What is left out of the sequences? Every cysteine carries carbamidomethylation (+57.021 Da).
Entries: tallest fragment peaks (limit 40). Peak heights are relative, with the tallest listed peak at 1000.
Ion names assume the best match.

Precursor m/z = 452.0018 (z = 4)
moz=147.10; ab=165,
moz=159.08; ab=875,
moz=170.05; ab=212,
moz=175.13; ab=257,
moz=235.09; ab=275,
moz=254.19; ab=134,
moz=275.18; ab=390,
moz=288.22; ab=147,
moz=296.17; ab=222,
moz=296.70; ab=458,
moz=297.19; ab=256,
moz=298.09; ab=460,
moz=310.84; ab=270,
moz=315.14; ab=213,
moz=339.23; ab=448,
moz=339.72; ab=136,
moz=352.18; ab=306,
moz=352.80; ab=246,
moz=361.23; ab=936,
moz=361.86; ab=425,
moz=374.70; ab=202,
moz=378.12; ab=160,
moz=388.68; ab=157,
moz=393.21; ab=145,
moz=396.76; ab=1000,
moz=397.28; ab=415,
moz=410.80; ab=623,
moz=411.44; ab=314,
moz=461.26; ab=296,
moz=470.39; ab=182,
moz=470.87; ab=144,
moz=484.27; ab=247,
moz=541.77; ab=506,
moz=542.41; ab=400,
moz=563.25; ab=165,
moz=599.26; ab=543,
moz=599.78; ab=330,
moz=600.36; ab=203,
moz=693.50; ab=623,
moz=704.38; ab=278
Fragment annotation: 147.10 (y1 +K), 275.18 (y2 +K), 461.26 (y3 +W), 254.19 (b4++), 310.84 (b5++ +I), 361.23 (b6++ +T), 410.80 (b7++ +V), 541.77 (b9++ +FD), 599.26 (b10++ +D), 296.17 (b2-NH3), 393.21 (b3-NH3), 704.38 (b6-NH3), 484.27 (b8++ or y7-H2O++), 159.08 (imm(W))
First choice: RRPPITVFDDFWKK (almost certain)
Modified residues: none | Bonds covered: 9 of 13 | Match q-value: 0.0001 | Source protein: NH(3)-dependent NAD(+) synthetase (nadE, Q8XDZ9) | Protein positions: 262-275 | Organism: Escherichia coli | Neutral mass: 1803.978 Da | Order not shown by the fragments: R1-P4, F8-D9

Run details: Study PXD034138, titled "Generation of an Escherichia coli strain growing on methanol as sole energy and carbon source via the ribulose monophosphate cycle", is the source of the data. This one is from Escherichia coli. Experimental condition: material: cells. The proteins were cleaved with trypsin. What were the spectra measured on? Orbitrap Fusion Lumos. The fragment scans are low resolution (about ±0.5 m/z).